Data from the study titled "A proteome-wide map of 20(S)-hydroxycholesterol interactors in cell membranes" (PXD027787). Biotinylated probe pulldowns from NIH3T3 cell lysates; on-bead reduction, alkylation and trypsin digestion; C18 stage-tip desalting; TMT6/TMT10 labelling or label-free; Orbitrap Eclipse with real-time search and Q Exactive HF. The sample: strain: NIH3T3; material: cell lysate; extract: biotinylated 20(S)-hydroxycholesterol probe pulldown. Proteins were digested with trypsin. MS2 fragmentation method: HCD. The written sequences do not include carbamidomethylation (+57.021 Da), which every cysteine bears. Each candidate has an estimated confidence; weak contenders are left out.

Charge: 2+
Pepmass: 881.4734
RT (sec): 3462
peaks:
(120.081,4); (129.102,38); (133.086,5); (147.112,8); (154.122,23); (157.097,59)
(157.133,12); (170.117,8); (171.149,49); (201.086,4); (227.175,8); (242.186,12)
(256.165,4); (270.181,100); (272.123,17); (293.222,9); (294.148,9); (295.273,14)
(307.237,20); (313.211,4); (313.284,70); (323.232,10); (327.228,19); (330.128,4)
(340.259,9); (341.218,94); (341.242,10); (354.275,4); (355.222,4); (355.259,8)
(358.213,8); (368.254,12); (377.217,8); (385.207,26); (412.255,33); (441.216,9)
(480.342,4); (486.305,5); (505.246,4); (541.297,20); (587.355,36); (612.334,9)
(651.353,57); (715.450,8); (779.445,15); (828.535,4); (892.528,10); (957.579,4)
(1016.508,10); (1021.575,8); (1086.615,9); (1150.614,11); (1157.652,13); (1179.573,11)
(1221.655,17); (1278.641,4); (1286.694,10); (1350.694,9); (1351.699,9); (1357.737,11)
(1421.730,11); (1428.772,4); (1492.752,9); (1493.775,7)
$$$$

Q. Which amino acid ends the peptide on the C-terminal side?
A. Lysine, i.e. K.

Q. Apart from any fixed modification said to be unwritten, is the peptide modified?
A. Yes, it bears carbamylation on the N-terminus and oxidation on M14.

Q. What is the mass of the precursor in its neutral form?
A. Using (m/z − 1.00728) × 2, the mass is 1760.932 Da.

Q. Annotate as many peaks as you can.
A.
ion	m/z
y1 +K	147.112
y2 +M[Oxidation]	294.148
y3 +F	441.216
y5 +PL	651.353
y6 +K	779.445
y7 +L	892.528
y8 +E	1021.575
y9 +E	1150.614
y10 +A	1221.655
y11 +E	1350.694
y12 +A	1421.730
b1 +[Carbamyl]-L	157.097
b2 +L	270.181
b3 +A	341.218
b4 +A	412.255
b5 +E	541.297
b6 +A	612.334
y3-CH4SO	377.217
y5-CH4SO	587.355
y6-CH4SO	715.450
y7-CH4SO	828.535
y8-CH4SO	957.579
y9-CH4SO	1086.615
y10-CH4SO	1157.652
y11-CH4SO	1286.694
y12-CH4SO	1357.737
y13-CH4SO	1428.772
a1	129.102
a2	242.186
int(AE)	201.086
int(LAA)	256.165
int(AAE)	272.123
int(EAE)	330.128
int(PLF)	358.213
int(LAAE)	385.207
int(KPLF)	486.305
int(PLFM[Oxidation])	505.246
imm F	120.081
y11 isotope	1351.699

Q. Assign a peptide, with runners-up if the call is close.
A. [Carbamyl]-LLAAEAEELKPLFM[Oxidation]K
Assignment confidence: fairly confident
Could also be: -